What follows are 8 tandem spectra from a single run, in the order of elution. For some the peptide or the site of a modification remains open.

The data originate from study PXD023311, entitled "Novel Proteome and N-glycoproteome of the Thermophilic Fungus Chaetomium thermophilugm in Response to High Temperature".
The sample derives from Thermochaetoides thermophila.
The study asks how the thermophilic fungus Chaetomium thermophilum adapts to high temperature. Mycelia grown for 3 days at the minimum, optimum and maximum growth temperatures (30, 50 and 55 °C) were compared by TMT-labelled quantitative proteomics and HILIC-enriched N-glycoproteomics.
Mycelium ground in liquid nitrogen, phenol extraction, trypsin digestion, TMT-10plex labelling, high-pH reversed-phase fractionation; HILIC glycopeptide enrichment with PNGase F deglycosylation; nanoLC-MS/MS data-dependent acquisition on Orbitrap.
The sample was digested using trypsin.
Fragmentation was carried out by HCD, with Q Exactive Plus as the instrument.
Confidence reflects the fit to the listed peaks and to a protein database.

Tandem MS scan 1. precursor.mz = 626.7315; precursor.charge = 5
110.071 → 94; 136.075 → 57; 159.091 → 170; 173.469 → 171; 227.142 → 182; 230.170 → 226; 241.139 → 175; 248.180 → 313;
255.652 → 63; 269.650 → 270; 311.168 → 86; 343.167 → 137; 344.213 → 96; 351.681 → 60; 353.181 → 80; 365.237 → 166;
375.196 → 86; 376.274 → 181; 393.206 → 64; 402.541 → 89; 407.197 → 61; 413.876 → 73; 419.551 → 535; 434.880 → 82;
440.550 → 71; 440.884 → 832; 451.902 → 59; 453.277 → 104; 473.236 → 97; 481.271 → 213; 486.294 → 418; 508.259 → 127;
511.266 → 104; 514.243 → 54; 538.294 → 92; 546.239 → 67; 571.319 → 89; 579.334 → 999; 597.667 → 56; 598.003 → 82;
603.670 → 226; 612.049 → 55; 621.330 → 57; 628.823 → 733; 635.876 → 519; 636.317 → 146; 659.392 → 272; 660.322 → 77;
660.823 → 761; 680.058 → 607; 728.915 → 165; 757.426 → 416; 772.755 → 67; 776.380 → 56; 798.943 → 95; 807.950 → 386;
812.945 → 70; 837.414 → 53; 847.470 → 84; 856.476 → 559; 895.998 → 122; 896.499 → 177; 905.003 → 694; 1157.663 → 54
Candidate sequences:
* [TMT6plex]-RAGGHGM[Oxidation]QYDPPTGWLWGVRPGEK[TMT6plex] picked at isotope +3, probability 80%
Matched peaks: 376.27: y1 +K[TMT6plex], 659.39: y4 +PGE, 486.29: y7^2 +GVR, 1157.66: y8 +W, 579.33: y8^2, 635.88: y9^2 +L, 728.92: y10^2 +W, 757.43: y11^2 +G, 807.95: y12^2 +T, 856.48: y13^2 +P, 571.32: y13^3, 905.00: y14^2 +P, 603.67: y14^3, 798.94: y12-18^2, 847.47: y13-18^2, 896.00: y14-18^2, 353.18: internal PPTG, 110.07: immonium H, 136.08: immonium Y, 159.09: immonium W, 230.17: intact tag, 896.50: y14-18^2 13C

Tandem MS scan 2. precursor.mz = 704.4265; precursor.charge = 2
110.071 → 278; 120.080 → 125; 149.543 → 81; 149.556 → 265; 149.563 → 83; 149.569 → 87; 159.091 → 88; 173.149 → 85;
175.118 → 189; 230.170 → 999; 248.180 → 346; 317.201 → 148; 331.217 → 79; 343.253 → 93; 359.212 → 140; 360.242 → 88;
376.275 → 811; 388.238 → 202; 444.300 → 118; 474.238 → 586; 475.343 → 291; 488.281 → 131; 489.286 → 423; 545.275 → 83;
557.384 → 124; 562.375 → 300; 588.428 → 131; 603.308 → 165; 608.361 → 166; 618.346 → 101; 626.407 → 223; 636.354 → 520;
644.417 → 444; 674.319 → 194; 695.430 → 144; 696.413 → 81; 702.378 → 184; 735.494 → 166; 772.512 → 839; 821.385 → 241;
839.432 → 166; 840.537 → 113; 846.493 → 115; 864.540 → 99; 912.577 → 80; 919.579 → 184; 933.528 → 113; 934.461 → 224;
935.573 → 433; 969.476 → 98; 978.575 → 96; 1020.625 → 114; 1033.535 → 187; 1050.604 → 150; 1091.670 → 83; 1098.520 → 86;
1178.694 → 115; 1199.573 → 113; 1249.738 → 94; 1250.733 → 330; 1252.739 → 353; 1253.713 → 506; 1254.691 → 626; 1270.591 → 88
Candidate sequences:
* [TMT6plex]-SATFPISVK[TMT6plex], probability 90%
Matched peaks: 376.28: y1 +K[TMT6plex], 475.34: y2 +V, 562.38: y3 +S, 772.51: y5 +PI, 919.58: y6 +F, 1020.63: y7 +T, 1091.67: y8 +A, 317.20: b1 +[TMT6plex]-S, 388.24: b2 +A, 489.29: b3 +T, 636.35: b4 +F, 846.49: b6 +PI, 933.53: b7 +S, 618.35: b4-18, 360.24: a2, 608.36: a4, 695.43: p-18^2, 120.08: immonium F, 230.17: intact tag

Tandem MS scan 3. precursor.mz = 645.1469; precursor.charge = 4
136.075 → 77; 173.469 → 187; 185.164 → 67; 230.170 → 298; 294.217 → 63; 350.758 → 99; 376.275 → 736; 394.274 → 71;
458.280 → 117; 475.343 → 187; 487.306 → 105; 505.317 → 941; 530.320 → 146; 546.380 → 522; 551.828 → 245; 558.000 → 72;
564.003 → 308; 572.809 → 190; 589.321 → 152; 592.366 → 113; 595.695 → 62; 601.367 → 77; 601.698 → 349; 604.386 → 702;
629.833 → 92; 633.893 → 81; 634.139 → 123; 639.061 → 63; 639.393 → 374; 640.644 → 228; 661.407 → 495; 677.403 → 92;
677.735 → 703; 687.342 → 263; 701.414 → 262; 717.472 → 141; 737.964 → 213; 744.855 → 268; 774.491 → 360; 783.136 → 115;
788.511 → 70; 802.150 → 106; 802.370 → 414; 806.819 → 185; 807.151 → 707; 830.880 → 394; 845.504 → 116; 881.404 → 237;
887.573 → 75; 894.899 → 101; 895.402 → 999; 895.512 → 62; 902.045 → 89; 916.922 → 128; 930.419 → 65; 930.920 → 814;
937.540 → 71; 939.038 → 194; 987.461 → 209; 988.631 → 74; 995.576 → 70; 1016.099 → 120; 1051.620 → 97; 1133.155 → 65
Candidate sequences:
* [TMT6plex]-K[TMT6plex]ISAEDK[TMT6plex]ETILDAVK[TMT6plex] picked at isotope +1, probability 99%
Matched peaks: 376.28: y1 +K[TMT6plex], 475.34: y2 +V, 546.38: y3 +A, 661.41: y4 +D, 774.49: y5 +L, 887.57: y6 +I, 988.63: y7 +T, 737.96: y9^2 +K[TMT6plex]E, 895.51: y12^2 +AED, 939.04: y13^2 +S, 995.58: y14^2 +I, 294.22: b1^2 +[TMT6plex]-K[TMT6plex], 350.76: b2^2 +I, 394.27: b3^2 +S, 551.83: b6^2 +AED, 487.31: b7^3 +K[TMT6plex], 530.32: b8^3 +E, 845.50: b9^2 +T, 564.00: b9^3, 902.05: b10^2 +I, 601.70: b10^3, 639.39: b11^3 +L, 1016.10: b12^2 +D, 677.74: b12^3, 1051.62: b13^2 +A, 701.41: b13^3, 640.64: p-17^4, 230.17: intact tag

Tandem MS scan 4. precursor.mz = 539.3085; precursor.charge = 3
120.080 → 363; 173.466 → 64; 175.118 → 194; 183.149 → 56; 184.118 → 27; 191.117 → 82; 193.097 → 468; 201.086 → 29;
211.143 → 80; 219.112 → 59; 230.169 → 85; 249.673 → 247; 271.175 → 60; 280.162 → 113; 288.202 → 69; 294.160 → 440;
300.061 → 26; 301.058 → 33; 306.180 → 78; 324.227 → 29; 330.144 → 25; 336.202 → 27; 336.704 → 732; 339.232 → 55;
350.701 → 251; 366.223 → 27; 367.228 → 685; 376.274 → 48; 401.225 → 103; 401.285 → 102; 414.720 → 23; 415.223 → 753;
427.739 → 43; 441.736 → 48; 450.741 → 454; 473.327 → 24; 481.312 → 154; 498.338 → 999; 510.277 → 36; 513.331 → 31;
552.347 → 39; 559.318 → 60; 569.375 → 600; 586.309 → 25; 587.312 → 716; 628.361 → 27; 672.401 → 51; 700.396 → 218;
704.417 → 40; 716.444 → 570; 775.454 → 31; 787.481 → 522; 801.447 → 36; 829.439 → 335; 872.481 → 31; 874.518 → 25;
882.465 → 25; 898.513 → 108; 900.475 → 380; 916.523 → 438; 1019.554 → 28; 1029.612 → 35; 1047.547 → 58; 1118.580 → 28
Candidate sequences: no reliable match

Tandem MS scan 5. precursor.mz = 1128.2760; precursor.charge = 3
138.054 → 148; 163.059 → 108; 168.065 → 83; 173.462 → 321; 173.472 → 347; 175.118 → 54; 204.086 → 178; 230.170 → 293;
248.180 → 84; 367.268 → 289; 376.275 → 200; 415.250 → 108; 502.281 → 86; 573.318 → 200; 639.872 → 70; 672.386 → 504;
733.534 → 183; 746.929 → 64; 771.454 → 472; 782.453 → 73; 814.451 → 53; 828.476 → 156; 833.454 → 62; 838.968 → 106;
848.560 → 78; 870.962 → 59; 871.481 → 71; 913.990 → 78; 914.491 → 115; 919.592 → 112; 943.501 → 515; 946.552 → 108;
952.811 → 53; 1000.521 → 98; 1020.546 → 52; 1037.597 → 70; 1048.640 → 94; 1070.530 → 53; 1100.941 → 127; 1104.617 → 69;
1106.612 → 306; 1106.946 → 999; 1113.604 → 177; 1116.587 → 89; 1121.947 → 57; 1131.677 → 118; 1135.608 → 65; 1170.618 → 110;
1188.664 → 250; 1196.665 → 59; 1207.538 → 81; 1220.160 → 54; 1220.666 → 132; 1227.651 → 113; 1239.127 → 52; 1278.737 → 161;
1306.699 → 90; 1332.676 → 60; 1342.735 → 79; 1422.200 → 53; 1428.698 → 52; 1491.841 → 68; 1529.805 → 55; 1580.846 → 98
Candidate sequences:
* [TMT6plex]-GQSAVVGN[Deamidated]GLGGTSLINANVFM[Oxidation]EADK[TMT6plex]K[TMT6plex] picked at isotope +1, probability 90%
Matched peaks: 376.28: y1 +K[TMT6plex], 733.53: y2 +K[TMT6plex], 367.27: y2^2, 848.56: y3 +D, 919.59: y4 +A, 1048.64: y5 +E, 1342.74: y7 +FM[Oxidation], 870.96: y11^2, 1106.61: y16^2, 1220.16: y19^2 +GLG, 415.25: b2 +[TMT6plex]-GQ, 502.28: b3 +S, 573.32: b4 +A, 672.39: b5 +V, 771.45: b6 +V, 828.48: b7 +G, 943.50: b8 +N[Deamidated], 1000.52: b9 +G, 1113.60: b10 +L, 1170.62: b11 +G, 1227.65: b12 +G, 1131.68: y6-64, 1278.74: y7-64, 838.97: y11-64^2, 1121.95: p-18^3, 230.17: intact tag, 1220.67: y19^2 13C

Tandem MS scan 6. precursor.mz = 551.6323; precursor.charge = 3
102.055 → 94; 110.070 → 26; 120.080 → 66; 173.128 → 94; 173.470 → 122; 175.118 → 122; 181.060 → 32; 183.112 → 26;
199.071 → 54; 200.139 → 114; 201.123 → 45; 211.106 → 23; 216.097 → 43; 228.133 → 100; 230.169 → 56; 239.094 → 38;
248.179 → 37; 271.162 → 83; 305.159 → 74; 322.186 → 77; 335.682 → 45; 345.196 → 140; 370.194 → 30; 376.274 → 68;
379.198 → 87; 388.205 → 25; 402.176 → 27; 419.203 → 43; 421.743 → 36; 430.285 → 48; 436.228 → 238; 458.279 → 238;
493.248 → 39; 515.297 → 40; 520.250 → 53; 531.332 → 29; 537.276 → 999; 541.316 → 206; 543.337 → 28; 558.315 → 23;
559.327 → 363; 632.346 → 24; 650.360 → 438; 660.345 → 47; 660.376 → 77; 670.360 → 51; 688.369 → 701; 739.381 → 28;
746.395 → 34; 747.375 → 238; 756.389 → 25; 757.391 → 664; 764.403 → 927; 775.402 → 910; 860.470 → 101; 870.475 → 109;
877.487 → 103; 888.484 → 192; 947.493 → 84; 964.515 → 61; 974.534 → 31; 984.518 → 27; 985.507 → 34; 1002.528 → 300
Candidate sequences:
* [TMT6plex]-DLTESLNITNFR picked at isotope +1, probability 99%
Matched peaks: 175.12: y1 +R, 322.19: y2 +F, 436.23: y3 +N, 537.28: y4 +T, 650.36: y5 +I, 764.40: y6 +N, 877.49: y7 +L, 964.52: y8 +S, 345.20: b1 +[TMT6plex]-D, 458.28: b2 +L, 559.33: b3 +T, 688.37: b4 +E, 775.40: b5 +S, 888.48: b6 +L, 1002.53: b7 +N, 305.16: y2-17, 419.20: y3-17, 520.25: y4-17, 632.35: y5-18, 746.40: y6-18, 747.38: y6-17, 947.49: y8-17, 541.32: b3-18, 670.36: b4-18, 757.39: b5-18, 870.48: b6-18, 984.52: b7-18, 985.51: b7-17, 430.29: a2, 531.33: a3, 660.38: a4, 974.53: a7, 173.13: internal SL-28, 183.11: internal SL-18, 200.14: internal LN-28, 201.12: internal SL, 216.10: internal TN, 228.13: internal LN, 102.06: immonium E, 120.08: immonium F, 230.17: intact tag

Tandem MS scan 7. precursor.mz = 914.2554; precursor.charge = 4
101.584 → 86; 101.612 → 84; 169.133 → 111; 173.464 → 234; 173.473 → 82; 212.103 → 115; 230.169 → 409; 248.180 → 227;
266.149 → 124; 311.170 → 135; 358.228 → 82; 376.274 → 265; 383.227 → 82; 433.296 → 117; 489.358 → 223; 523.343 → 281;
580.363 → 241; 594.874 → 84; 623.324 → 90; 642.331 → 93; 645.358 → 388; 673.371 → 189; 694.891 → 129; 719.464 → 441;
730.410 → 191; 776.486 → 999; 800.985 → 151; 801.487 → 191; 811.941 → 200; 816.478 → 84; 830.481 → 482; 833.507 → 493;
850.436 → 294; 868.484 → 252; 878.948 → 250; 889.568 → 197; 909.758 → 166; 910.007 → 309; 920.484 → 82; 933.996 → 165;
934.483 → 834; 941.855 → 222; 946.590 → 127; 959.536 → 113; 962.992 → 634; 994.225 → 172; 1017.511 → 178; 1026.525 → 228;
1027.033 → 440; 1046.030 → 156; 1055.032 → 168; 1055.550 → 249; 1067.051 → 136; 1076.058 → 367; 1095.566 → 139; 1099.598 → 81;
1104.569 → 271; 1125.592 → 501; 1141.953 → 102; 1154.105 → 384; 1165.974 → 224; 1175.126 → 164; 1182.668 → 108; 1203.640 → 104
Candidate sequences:
* [TMT6plex]-QISDSK[TMT6plex]GDVAYLMADISNVK[TMT6plex]PEDIK[TMT6plex] picked at isotope +1, probability 75%
* [TMT6plex]-QISDSK[TMT6plex]GDVAYLMADISN[Deamidated]VK[TMT6plex]PEDIK[TMT6plex], probability 15%
The extra dalton could be deamidation or an isotope peak.
Matched peaks, assuming the first: 376.27: y1 +K[TMT6plex], 489.36: y2 +I, 830.48: y5 +PED, 800.99: y10^2, 959.54: y13^2 +MAD, 1182.67: y17^2, 994.23: y21^3, 358.23: b1 +[TMT6plex]-Q, 673.37: b4 +ISD, 645.36: b8^2, 694.89: b9^2 +V, 730.41: b10^2 +A, 811.94: b11^2 +Y, 868.48: b12^2 +L, 934.00: b13^2 +M, 1027.03: b15^2 +AD, 941.86: b20^3, 909.76: p-17^4, 230.17: intact tag, 801.49: y10^2 13C, 910.01: p-17^4 13C

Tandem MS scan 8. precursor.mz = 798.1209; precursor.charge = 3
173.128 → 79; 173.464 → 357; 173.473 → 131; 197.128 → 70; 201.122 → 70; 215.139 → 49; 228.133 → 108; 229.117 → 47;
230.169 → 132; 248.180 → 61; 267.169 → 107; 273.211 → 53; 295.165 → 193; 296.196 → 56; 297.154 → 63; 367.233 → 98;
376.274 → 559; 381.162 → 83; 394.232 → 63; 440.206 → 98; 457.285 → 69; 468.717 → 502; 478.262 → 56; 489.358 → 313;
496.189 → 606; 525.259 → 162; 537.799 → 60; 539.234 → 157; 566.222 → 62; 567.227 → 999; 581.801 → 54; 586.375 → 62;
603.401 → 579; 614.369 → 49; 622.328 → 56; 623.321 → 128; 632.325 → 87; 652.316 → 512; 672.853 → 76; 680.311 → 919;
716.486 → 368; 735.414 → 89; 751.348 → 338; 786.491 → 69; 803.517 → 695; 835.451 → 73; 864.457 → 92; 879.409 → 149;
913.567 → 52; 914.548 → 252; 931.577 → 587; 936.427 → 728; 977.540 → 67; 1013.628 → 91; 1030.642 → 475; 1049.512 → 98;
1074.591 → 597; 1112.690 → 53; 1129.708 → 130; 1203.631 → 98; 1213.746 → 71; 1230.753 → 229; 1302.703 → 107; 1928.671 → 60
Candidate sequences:
* [TMT6plex]-C[Trioxidation]DAIAQGLITVVQSLNLK[TMT6plex], probability 90%
Matched peaks: 376.27: y1 +K[TMT6plex], 489.36: y2 +L, 603.40: y3 +N, 716.49: y4 +L, 803.52: y5 +S, 931.58: y6 +Q, 1030.64: y7 +V, 1129.71: y8 +V, 1230.75: y9 +T, 913.57: y15^2, 381.16: b1 +[TMT6plex]-C[Trioxidation], 496.19: b2 +D, 567.23: b3 +A, 680.31: b4 +I, 751.35: b5 +A, 879.41: b6 +Q, 936.43: b7 +G, 1049.51: b8 +L, 586.38: y3-17, 786.49: y5-17, 914.55: y6-17, 457.29: y6-18^2, 1112.69: y8-17, 539.23: a3, 652.32: a4, 173.13: internal TV-28, 197.13: internal IT-18, 201.12: internal TV, 215.14: internal IT, 228.13: internal VQ, 230.17: intact tag